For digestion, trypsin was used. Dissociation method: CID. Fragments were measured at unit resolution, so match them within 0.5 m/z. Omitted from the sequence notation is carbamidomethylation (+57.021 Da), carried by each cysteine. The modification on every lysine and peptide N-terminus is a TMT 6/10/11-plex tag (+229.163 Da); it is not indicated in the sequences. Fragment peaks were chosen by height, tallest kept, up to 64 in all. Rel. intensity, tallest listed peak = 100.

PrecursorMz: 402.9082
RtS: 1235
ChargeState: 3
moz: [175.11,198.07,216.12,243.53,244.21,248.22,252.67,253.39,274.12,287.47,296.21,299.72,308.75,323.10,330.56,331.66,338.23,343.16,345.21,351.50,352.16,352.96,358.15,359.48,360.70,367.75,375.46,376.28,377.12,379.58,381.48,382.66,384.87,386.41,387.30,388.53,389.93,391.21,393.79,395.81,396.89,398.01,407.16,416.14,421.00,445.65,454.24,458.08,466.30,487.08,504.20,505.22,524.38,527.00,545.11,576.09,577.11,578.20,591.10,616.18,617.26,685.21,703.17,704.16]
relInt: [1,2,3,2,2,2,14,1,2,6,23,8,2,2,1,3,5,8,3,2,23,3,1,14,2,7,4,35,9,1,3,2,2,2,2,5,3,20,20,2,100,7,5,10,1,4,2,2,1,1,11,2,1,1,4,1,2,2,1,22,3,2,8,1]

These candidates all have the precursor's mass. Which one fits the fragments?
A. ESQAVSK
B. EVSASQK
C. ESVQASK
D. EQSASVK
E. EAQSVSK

B fits best. Matched b and y ions: 3 for A, 12 for B, 5 for C, 4 for D and 2 for E.

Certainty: fairly high, 95%
Peaks accounted for:
- 396.89: prec-H2O+++
- 376.28: y1
- 296.21: y3++
- 352.16: b5++
- 616.18: b4
- 252.67: y2++
- 504.20: y2
- 377.12: y1 M+1
- 299.72: b4-H2O++
- 703.17: b5
- 545.11: b3
- 617.26: b4 M+1
- 331.66: y4++
- 458.08: b2
- 505.22: y2 M+1
- 704.16: b5 M+1